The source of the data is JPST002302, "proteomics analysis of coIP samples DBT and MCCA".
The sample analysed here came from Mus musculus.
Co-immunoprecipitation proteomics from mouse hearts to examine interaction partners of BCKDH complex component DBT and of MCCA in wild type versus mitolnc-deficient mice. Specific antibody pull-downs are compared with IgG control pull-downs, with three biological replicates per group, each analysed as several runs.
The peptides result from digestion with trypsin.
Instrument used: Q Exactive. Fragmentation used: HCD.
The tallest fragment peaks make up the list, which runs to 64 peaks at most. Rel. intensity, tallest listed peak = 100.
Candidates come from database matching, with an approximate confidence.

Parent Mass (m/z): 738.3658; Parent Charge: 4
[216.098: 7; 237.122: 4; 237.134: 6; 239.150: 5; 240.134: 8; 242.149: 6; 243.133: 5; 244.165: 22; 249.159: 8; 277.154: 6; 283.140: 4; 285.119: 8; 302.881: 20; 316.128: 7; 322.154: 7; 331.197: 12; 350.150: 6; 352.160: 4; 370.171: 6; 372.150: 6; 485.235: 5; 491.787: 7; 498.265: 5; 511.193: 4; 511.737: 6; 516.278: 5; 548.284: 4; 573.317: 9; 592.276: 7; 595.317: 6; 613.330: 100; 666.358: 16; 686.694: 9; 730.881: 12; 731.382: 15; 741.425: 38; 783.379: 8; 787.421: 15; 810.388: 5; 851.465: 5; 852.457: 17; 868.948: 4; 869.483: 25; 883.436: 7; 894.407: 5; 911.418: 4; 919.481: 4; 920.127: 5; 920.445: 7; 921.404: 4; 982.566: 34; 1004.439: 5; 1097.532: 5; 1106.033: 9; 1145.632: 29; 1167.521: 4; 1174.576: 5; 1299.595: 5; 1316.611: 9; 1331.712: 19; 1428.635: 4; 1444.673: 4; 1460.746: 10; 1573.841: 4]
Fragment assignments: 216.098 -> internal-SQ, 237.134 -> internal-VH, 242.149 -> internal-LQ, 243.133 -> internal-LE, 244.165 -> y2, 249.159 -> internal-YL-CO, 277.154 -> internal-YL, 283.140 -> internal-PGQ, 285.119 -> b3-H2O, 331.197 -> y3, 370.171 -> internal-PGQS, 372.150 -> b4-H2O, 491.787 -> y9 2+, 498.265 -> y5-H2O, 516.278 -> y5, 595.317 -> y6-H2O, 613.330 -> y6, 741.425 -> y7, 851.465 -> y8-H2O, 852.457 -> y8-NH3, 869.483 -> y8, 883.436 -> y23 3+, 982.566 -> y9
Matches:
#1 SSQSVVHSNGNTYLEW(diox)FLQKPGQSPK	doubtful
Measured neutral mass: 2949.434 Da